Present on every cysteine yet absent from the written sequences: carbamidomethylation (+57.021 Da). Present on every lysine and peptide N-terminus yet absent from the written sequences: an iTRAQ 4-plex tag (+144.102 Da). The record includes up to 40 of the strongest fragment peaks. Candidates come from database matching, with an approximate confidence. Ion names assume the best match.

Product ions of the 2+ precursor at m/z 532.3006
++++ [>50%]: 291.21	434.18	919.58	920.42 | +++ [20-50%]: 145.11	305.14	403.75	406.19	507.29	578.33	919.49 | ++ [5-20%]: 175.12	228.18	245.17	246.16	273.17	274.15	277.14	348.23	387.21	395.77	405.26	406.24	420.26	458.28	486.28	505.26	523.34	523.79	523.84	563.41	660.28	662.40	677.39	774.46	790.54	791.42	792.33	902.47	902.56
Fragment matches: y1 at 291.21 | y2 at 420.26 | y3 at 507.29 | y4 at 578.33 | y5 at 677.39 | b1 at 273.17 | b2 at 387.21 | b3 at 486.28 | a1 at 245.17 | a3 at 458.28 | p-17(2+) at 523.79 | whole tag at 145.11
Top hit: QNVASEK (prob. 99%)
PTMs: only the fixed ones | Formula: C39[13C]6H78N12[15N]2O15 | Calculated mass: 1062.5913 Da | Error: -4.4 ppm | Intensity explained: 35% | Bond coverage: 6 of 6 | Organism: Mus musculus | Neutral mass: 1062.587 Da

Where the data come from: Taxonomy: Mus musculus. Sample conditions: material: sperm; itraq mix: Cmtm4 knockout and wild type. Digestion: trypsin. The mass spectrometer was Q Exactive.